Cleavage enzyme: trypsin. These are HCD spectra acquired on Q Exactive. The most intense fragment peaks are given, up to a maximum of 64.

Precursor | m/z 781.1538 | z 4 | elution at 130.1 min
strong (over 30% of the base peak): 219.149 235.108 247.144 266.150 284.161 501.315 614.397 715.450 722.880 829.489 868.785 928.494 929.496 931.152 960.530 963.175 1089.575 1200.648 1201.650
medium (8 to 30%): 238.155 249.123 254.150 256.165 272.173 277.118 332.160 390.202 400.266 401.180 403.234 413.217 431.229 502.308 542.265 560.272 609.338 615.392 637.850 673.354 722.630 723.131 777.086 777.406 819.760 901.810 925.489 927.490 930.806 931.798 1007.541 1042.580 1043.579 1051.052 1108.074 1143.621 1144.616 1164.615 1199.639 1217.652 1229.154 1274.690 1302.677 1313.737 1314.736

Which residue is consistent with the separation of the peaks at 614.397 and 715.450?
That is a gap of 101.053, so it matches threonine (T) (residue mass 101.048).

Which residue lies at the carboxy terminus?
R, that is, arginine.

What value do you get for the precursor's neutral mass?
3120.586 Da, i.e. (m/z − 1.00728) × 4.

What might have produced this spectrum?
SFPSVFELNSPSRWNVGKEMNTLTKPR
Chance of being right: 99%
Other contenders: nothing close

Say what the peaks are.
219.15 -> int(VF-28); 235.11 -> b2; 247.14 -> int(VF); 249.12 -> int(FE-28); 266.15 -> int(PSV-18); 272.17 -> y2; 277.12 -> int(FE); 284.16 -> int(PSV); 332.16 -> b3; 390.20 -> int(FEL); 400.27 -> y3; 401.18 -> b4-18; 431.23 -> int(FPSV); 501.32 -> y4; 560.27 -> int(PSVFE); 609.34 -> y10^2; 614.40 -> y5; 637.85 -> y11^2; 673.35 -> int(PSVFEL); 715.45 -> y6; 722.63 -> y25^4; 722.88 -> y25^4 isotope; 723.13 -> y25^4 2nd isotope; 819.76 -> y21^3; 829.49 -> y7; 868.79 -> y22^3; 901.81 -> y23^3; 930.81 -> y24^3; 960.53 -> y8; 963.18 -> y25^3; 1007.54 -> y17^2; 1051.05 -> y18^2; 1089.58 -> y9; 1108.07 -> y19^2; 1164.62 -> y20^2; 1200.65 -> y10-17; 1201.65 -> y10-17 isotope; 1217.65 -> y10; 1229.15 -> y21^2; 1274.69 -> y11; 1302.68 -> y22^2